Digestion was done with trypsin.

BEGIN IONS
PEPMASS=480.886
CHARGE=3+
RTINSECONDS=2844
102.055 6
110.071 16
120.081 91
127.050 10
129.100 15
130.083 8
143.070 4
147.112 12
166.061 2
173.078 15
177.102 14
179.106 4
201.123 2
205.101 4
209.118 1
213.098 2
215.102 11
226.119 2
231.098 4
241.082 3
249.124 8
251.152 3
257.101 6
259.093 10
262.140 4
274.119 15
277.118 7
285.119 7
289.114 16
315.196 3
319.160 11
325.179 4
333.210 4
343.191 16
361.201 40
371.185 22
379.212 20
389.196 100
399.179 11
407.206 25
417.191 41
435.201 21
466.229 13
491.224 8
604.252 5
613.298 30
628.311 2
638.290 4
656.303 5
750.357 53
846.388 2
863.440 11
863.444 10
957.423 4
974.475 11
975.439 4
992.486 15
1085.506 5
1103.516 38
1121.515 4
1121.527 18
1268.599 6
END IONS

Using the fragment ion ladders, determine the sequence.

Neutral mass 1439.636 Da (precursor m/z 480.886, 3+).

From a start of water plus a proton (19.018), the y ions read from the C-terminal end:
y1 147.112: +128.094 = K
y2 262.140: +115.028 = D
y3 319.160: +57.020 = G
y4 466.229: +147.069 = F
y5 613.298: +147.069 = F
y6 750.357: +137.059 = H
y7 863.440: +113.083 = L/I
y8 992.486: +129.046 = E
y9 1121.527: +129.041 = E
y10 1268.599: +147.072 = F
MH+ minus the last y ion: 172.04 = possibly D + G (order not shown)

From these steps alone: (172.04 Da)FEELHFFGDK. Mass does not tell L from I, so L stands for either.

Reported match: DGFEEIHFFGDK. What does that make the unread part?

172.04 = DG (calculated 172.048)
Peptide mass: 1439.636 Da (calculated).

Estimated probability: 99%
Peak assignments:
147.11 y1
262.14 y2
319.16 y3
466.23 y4
613.30 y5
750.36 y6
863.44 y7
992.49 y8
1121.53 y9
1268.60 y10
974.48 y8-H2O
1103.52 y9-H2O
102.06 imm E
110.07 imm H
120.08 imm F